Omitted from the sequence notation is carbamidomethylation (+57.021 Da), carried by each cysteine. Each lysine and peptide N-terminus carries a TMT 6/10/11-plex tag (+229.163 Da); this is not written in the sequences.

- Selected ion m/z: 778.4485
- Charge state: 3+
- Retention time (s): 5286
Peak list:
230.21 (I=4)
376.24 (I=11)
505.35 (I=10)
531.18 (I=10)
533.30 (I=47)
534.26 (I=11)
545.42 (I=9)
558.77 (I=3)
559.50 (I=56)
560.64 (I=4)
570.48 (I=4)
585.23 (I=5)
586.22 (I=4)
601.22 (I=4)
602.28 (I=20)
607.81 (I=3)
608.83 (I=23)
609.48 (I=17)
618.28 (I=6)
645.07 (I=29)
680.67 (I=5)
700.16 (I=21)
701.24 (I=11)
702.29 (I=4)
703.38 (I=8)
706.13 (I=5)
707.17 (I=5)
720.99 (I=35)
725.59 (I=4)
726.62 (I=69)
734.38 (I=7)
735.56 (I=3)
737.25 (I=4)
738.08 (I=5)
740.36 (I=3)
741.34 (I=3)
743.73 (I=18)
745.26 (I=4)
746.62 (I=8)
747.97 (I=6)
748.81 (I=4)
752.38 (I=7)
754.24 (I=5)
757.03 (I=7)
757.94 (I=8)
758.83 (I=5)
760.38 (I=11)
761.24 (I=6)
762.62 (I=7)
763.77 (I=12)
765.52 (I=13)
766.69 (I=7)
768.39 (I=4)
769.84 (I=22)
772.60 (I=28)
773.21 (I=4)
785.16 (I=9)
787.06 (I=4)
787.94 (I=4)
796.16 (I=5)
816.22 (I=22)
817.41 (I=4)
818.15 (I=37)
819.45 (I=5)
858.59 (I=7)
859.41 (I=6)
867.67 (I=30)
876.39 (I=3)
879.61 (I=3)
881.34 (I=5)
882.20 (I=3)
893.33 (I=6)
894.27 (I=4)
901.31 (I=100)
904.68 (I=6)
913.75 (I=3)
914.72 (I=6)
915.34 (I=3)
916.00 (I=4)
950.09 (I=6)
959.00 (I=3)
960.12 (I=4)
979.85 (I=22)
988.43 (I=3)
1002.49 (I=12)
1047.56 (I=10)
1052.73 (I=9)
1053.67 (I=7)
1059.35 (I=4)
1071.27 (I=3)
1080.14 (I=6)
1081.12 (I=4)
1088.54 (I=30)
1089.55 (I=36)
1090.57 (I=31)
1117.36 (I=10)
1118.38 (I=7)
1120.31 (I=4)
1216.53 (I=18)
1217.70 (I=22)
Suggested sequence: TSDGLGKPPEQFLEK (0.99)
Modifications: only the fixed ones; Formula: C97[13C]12H176N21[15N]3O31; Theoretical neutral mass: 2332.3247 Da; Matched intensity: 39%; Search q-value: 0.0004; Protein match: Phosphatidylinositol-3,5-bisphosphate 3-phosphatase MTMR4 (Mtmr4, Q91XS1); Residues: 741-755; Species: Mus musculus
Identified fragments: y1 = 376.24 | y2 = 505.35 | b3 = 533.30 | b3 isotope = 534.26 | b7^2 = 559.50 | y8^2 = 608.83 | y3 = 618.28 | b5 = 703.38 | b10^2 = 720.99 | b6 = 760.38 | b6 isotope = 761.24 | y4 = 765.52 | y4 isotope = 766.69 | prec-H2O^3 = 772.60 | b11^2 = 785.16 | y10^2 = 816.22 | b12^2 = 858.59 | y12^2 = 901.31 | b14^2 = 979.85 | y14^2 = 1002.49 | y8 = 1216.53

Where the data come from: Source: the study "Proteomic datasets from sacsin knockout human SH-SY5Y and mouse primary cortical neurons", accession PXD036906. Species: Mus musculus. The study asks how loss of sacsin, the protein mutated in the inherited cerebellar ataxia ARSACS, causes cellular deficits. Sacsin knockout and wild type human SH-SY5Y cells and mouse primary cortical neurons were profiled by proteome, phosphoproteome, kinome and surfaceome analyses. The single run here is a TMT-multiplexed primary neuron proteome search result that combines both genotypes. The digest was prepared with trypsin. Fragmentation was carried out by CID. Fragment masses are of low resolution, good to about 0.5 m/z.